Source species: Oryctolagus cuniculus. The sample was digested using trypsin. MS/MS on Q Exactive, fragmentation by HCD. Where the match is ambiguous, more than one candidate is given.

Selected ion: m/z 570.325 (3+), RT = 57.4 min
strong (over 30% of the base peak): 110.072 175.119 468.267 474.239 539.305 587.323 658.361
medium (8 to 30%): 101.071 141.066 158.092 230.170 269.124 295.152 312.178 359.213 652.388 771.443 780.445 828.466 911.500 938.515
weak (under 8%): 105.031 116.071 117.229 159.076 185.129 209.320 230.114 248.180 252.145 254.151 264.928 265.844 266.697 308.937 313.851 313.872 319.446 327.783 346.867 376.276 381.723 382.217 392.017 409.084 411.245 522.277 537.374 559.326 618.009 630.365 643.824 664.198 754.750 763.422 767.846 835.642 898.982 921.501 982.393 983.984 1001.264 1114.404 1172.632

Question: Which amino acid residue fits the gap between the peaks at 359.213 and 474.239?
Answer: The gap amounts to 115.026; the matching residue is aspartate (D) at residue mass 115.027.

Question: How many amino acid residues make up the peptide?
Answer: 14 residues in total.

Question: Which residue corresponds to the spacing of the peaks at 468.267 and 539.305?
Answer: Measured gap 71.038 versus residue mass 71.037: a match to alanine (A).

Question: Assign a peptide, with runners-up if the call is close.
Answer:
* (tmt)-EDLALGTQLAGVHR (0.99)

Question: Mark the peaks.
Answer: y1 = 175.119, y2 = 312.178, y3 = 411.245, y4 = 468.267, y5 = 539.305, y6 = 652.388, y7 = 780.445, y9 = 938.515, b1 = 359.213, b2 = 474.239, b3 = 587.323, b4 = 658.361, b5 = 771.443, b6 = 828.466, y1-NH3 = 158.092, y2-NH3 = 295.152, y5-NH3 = 522.277, y7-NH3 = 763.422, y7-NH3++ = 382.217, b7-H2O = 911.500, a3 = 559.326, a4 = 630.365, internal-GT-H2O = 141.066, internal-GT = 159.076, internal-LA = 185.129, internal-TQ = 230.114, immonium Q = 101.071, immonium H = 110.072, whole tag = 230.170

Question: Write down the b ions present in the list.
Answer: b1, b2, b3, b4, b5 and b6.

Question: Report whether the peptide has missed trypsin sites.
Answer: No site was missed.

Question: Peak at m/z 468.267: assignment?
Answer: m/z 468.267 corresponds to y4, i.e. the last 4 residues (GVHR), charge 1+.